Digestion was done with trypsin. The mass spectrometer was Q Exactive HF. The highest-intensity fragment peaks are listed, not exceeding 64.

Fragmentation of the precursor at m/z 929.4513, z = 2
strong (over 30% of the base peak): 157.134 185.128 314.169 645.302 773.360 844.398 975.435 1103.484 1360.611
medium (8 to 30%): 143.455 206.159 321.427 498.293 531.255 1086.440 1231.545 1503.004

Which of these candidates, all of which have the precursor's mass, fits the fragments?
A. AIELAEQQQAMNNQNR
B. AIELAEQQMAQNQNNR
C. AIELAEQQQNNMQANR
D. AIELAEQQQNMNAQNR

B, i.e. AIELAEQQMAQNQNNR.

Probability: 99%
Peak identities: 157.134 (a2), 185.128 (b2), 314.169 (b3), 498.293 (b5), 531.255 (y4), 645.302 (y5), 773.360 (y6), 844.398 (y7), 975.435 (y8), 1103.484 (y9), 1231.545 (y10), 1360.611 (y11)